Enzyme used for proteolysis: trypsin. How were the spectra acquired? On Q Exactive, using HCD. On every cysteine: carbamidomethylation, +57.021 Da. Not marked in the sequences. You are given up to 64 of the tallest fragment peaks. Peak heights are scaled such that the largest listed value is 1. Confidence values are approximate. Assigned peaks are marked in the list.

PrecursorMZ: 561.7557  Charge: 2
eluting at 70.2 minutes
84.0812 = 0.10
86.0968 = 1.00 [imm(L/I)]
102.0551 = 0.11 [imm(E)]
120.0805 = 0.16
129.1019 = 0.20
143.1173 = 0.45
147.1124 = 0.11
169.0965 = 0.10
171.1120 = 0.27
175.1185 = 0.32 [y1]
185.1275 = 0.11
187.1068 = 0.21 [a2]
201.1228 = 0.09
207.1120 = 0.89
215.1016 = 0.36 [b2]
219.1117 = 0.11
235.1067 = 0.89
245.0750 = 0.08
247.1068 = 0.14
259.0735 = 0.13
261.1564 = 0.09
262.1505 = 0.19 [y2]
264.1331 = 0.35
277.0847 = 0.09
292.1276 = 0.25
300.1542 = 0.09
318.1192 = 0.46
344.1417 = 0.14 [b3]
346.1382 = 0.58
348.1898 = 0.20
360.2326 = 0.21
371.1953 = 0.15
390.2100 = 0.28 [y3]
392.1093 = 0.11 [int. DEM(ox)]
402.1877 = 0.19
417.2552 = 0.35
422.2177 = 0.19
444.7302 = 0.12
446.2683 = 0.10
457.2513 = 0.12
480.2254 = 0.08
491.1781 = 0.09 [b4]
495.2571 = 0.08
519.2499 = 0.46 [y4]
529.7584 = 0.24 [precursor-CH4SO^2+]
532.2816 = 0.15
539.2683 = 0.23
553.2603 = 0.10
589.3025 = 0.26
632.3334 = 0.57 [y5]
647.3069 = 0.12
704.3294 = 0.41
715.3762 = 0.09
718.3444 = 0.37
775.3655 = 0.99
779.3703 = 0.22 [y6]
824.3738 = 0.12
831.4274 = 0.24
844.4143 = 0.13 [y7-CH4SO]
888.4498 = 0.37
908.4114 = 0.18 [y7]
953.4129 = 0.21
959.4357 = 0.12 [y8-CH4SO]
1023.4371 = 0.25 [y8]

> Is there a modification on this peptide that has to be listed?
Yes, namely oxidation on M4.

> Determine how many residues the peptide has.
Its length is 9 residues.

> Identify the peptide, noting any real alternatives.
VDEM(ox)LEQSR
Estimated confidence: firm

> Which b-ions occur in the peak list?
b2, b3 and b4.

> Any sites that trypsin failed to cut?
Count: 0.

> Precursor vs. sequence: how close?
By calculation the m/z is 561.7584, which means an error of -4.8 ppm.